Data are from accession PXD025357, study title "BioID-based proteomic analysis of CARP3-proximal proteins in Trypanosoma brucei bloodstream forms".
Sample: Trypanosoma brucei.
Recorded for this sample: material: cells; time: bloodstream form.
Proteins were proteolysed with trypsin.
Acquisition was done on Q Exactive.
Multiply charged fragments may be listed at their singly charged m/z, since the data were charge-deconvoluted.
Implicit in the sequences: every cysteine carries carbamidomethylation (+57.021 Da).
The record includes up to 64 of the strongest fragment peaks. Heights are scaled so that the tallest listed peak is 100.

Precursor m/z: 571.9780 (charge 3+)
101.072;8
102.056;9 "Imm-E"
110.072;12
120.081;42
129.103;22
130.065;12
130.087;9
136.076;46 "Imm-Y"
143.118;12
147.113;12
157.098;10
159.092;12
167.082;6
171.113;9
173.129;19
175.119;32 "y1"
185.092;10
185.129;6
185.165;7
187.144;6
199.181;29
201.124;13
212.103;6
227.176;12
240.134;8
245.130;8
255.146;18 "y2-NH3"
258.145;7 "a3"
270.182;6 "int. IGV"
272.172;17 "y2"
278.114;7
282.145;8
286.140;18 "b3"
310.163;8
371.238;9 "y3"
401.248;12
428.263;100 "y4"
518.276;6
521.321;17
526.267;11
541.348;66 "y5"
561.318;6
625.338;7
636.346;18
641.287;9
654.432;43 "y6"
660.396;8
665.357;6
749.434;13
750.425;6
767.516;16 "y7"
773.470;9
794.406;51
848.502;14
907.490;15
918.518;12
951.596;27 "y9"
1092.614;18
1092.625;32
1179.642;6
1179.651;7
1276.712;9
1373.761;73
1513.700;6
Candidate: GDLAEYNPSLLIGVPR
Est. probability: 99%
Molecular formula: C77H124N20O24
Calculated mass: 1712.9097 Da
Precursor mass error: +1.4 ppm
Share of listed intensity explained: 38%
Backbone bonds with an ion: 9 of 15
Precursor neutral mass: 1712.912 Da
Residues whose order the peaks leave open: G1-L3, A4-N7, P8-S9